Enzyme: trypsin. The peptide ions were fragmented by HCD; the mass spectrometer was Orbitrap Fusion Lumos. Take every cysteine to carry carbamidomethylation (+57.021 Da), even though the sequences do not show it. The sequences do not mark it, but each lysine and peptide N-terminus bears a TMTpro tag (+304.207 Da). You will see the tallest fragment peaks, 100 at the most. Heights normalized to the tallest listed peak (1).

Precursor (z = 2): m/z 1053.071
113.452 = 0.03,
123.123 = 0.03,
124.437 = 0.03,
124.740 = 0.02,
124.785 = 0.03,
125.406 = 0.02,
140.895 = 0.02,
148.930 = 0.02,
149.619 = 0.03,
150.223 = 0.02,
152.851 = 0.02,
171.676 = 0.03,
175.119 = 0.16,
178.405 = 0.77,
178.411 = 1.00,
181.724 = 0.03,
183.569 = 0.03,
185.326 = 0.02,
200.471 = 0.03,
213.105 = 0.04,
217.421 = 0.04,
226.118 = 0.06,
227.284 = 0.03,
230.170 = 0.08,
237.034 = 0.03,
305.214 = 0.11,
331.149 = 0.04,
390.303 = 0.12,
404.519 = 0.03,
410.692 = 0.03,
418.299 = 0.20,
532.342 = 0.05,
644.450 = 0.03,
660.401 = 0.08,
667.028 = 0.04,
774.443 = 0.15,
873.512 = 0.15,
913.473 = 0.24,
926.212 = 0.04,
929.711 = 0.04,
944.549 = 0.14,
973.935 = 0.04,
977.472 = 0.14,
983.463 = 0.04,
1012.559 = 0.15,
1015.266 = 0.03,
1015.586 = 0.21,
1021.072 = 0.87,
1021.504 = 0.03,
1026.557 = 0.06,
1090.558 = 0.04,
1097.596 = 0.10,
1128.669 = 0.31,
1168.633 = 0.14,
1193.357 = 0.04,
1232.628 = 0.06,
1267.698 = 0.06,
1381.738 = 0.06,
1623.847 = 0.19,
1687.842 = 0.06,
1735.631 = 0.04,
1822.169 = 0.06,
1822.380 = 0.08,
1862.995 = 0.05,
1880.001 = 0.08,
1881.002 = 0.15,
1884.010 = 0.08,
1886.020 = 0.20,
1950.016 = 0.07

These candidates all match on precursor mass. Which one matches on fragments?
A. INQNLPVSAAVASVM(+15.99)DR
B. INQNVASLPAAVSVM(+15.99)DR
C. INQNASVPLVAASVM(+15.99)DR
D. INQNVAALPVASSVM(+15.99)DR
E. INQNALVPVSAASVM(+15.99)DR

Answer: D
Series b and y, matched ions: 6 for A, 9 for B, 6 for C, 13 for D and 6 for E.

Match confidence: 99%
Matched peaks: [(175.119, "y1"), (305.214, "tag ion"), (390.303, "a1"), (418.299, "b1"), (532.342, "b2"), (660.401, "b3"), (774.443, "b4"), (873.512, "b5"), (913.473, "y9-CH4SO"), (944.549, "b6"), (977.472, "y9"), (1015.586, "b7"), (1021.072, "parent-CH4SO++"), (1026.557, "y10-CH4SO"), (1090.558, "y10"), (1097.596, "y11-CH4SO"), (1128.669, "b8"), (1168.633, "y12-CH4SO"), (1232.628, "y12"), (1267.698, "y13-CH4SO"), (1381.738, "y14-CH4SO"), (1623.847, "y16-CH4SO"), (1687.842, "y16")]